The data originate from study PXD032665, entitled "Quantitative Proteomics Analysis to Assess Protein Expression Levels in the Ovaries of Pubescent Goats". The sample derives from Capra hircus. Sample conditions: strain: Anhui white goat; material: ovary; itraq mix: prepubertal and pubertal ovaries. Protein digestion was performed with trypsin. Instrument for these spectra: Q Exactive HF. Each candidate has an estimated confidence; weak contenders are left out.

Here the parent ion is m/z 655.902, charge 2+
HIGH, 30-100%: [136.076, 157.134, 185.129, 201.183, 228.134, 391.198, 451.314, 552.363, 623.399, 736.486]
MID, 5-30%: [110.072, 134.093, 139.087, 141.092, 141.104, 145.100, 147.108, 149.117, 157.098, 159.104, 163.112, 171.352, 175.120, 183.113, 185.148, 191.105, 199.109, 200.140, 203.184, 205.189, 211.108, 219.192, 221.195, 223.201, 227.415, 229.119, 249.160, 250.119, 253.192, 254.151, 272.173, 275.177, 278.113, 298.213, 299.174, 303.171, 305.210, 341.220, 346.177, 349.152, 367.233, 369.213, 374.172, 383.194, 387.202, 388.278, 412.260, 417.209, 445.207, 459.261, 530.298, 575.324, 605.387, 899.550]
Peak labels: y1 +K[iTRAQ8plex] (451.31) | y2 +T (552.36) | y3 +A (623.40) | y4 +I (736.49) | y5 +Y (899.55) | b2 +AI (185.13) | b3 +L (298.21) | b4 +N (412.26) | b5 +Y (575.32) | y3-H2O (605.39) | a2 (157.13) | internal LN-CO (200.14) | internal LN (228.13) | internal NY-CO (250.12) | internal NY (278.11) | internal ILN (341.22) | internal LNY (391.20) | immonium Y (136.08) | tag ion (305.21)
Call: AILNYIATK[iTRAQ8plex]
Probability correct: 99%
Molecular formula: C54[13C]7H103N14[15N]O16
Backbone bonds with an ion: 7 of 8
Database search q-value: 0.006
Observed mass: 1309.789 Da
Order taken from the database: A1-I2